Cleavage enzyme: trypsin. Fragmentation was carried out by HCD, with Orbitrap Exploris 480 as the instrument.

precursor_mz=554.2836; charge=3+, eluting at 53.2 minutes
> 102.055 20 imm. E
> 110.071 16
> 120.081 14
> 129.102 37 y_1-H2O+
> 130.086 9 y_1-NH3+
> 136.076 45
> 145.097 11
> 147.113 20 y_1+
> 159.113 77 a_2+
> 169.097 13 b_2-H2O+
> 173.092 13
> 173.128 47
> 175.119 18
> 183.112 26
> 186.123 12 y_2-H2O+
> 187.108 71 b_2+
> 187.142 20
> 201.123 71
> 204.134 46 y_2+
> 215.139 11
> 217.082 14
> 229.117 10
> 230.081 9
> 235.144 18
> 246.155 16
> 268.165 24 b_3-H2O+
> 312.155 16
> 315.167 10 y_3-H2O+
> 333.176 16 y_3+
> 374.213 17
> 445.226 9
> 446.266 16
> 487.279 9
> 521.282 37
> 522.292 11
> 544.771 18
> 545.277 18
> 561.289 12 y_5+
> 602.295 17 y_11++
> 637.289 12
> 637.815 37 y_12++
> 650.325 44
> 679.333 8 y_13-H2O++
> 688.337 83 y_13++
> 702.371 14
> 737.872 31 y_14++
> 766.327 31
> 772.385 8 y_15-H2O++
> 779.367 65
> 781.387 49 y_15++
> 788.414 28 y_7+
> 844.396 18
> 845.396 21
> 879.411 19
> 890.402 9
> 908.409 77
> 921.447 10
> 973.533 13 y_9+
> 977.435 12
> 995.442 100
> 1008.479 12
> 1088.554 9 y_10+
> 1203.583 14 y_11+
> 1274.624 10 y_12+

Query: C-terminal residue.
Lysine, i.e. K.

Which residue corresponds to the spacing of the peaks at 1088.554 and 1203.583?
The match is aspartate (D): gap 115.029, residue mass 115.027.

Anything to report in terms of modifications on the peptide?
No modifications to list.

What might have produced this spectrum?
VSVTADDGKVQDIEGK
Certainty: 99%
Another precursor seems to contribute: LSEEEFQAR, 2+, precursor 554.77. Ions: 175.119: y_1+; 201.123: b_2+; 246.155: y_2+; 374.213: y_3+; 521.282: y_4+; 650.325: y_5+; 779.367: y_6+; 908.409: y_7+; 995.442: y_8+